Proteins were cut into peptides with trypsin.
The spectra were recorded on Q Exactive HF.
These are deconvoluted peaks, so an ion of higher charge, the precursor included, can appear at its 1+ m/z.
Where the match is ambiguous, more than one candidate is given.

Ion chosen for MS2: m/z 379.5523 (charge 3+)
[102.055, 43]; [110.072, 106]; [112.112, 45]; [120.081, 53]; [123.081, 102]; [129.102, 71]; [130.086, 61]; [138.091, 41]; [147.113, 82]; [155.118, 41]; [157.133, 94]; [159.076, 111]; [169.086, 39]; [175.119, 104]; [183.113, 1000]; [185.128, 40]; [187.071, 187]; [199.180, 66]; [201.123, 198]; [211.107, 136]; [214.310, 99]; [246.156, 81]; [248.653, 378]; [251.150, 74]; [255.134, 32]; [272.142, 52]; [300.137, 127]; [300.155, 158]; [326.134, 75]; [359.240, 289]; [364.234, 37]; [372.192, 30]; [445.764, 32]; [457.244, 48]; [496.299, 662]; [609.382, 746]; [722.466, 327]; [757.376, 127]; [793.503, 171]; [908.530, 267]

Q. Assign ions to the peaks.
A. y1 +R at 175.12 | y2 +A at 246.16 | y3 +L at 359.24 | y4 +H at 496.30 | y4^2+ at 248.65 | y5 +L at 609.38 | y6 +L at 722.47 | y7 +A at 793.50 | y8 +D at 908.53 | y8-18^2+ at 445.76 | b2-18 at 211.11 | b3-18 at 326.13 | a1 at 102.06 | a2 at 201.12 | internal-AL-28 at 157.13 | internal-DA-28 at 159.08 | internal-AL at 185.13 | internal-DA at 187.07 | internal-LH at 251.15 | internal-DAL at 300.16 | internal-LLH at 364.23 | imm H at 110.07

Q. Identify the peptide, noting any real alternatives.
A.
1. EVDALLHLAR [99%]

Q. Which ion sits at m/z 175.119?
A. At m/z 175.119 the ion is y1, which denotes the last residue (R), charge 1+.

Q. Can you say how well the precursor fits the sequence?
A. m/z (calc) = 379.5523; error = +0.1 ppm.